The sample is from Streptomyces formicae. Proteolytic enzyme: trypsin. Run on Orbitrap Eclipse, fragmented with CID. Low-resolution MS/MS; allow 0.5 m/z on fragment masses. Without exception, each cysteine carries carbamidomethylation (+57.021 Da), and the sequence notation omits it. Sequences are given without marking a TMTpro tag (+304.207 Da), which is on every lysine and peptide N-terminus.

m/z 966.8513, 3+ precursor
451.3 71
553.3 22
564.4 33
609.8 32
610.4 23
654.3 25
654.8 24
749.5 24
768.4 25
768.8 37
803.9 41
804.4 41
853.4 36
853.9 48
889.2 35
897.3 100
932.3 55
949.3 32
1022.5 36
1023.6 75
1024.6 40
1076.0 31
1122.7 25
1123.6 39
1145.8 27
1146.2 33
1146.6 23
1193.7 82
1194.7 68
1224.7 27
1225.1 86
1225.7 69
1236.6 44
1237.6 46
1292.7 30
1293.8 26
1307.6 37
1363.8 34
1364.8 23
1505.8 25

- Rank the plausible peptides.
  - SGETEDVTIADLAVAVNCGQIK - confident, 99%

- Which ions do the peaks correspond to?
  {"y1": 451.3, "y2": 564.4, "y4": 749.5, "y6": 1023.6, "y7": 1122.7, "y8": 1193.7, "y9": 1292.7, "y10": 1363.8, "y20^2+": 1225.7, "b7": 1022.5, "b8": 1123.6, "b9": 1236.6, "b10": 1307.6, "b10^2+": 654.3, "b12^2+": 768.8, "b13^2+": 803.9, "b14^2+": 853.9, "b15^2+": 889.2, "b18^2+": 1076.0, "b21^2+": 1224.7, "y6 iso1": 1024.6, "y8 iso1": 1194.7, "y9 iso1": 1293.8, "y10 iso1": 1364.8}

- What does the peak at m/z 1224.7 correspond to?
  m/z 1224.7 corresponds to b21^2+, i.e. the first 21 residues (SGETEDVTIADLAVAVNCGQI), charge 2+.

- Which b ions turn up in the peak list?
  b7, b8, b9, b10, b12, b13, b14, b15, b18 and b21.